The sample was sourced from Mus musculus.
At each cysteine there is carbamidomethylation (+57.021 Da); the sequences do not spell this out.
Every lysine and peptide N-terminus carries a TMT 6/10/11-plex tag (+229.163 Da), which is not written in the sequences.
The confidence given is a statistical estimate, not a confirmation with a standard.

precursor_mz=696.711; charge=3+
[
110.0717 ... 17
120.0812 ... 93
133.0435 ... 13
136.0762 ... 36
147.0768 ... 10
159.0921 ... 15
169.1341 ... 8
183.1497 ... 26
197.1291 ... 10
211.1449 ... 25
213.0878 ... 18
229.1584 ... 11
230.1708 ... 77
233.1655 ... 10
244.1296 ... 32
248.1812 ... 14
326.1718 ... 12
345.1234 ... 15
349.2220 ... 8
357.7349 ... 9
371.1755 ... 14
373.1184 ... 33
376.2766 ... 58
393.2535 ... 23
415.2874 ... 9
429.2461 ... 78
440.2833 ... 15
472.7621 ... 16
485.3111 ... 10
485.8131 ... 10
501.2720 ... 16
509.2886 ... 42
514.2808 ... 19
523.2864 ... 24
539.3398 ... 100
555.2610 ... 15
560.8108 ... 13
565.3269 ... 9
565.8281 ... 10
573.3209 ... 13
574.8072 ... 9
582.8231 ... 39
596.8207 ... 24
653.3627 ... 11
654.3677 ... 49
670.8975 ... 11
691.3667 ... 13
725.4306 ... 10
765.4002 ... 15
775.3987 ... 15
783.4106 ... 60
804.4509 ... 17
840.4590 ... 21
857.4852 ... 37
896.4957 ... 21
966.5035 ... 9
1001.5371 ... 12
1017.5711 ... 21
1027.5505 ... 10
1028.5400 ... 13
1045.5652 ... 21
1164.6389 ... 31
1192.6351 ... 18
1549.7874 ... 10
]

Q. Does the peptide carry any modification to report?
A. Yes. Reportable: deamidation on N5.

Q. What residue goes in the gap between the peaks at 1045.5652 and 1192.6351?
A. The separation is 147.0699, consistent with phenylalanine (F) at residue mass 147.0684.

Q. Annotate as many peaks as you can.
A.
| m/z | ion |
|---|---|
| 120.08 | imm. F |
| 136.08 | imm. Y |
| 159.09 | imm. W |
| 229.16 | b2^2 |
| 230.17 | intact tag |
| 376.28 | y1 |
| 429.25 | b5^2 |
| 440.28 | b2-NH3 |
| 472.76 | b6^2 |
| 514.28 | b7-H2O^2 |
| 523.29 | b7^2 |
| 539.34 | y2 |
| 596.82 | b8^2 |
| 653.36 | b9^2 |
| 654.37 | y3 |
| 725.43 | b4-NH3 |
| 765.40 | y4-H2O |
| 775.40 | b11^2 |
| 783.41 | y4 |
| 840.46 | b5-NH3 |
| 857.49 | b5 |
| 896.50 | y5 |
| 1017.57 | a7 |
| 1027.55 | b7-H2O |
| 1028.54 | b7-NH3 |
| 1045.57 | b7 |
| 1164.64 | a8 |
| 1192.64 | b8 |
| 1549.79 | b11 |

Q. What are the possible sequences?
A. ARVWN(+0.98)STFIEDYK (99%)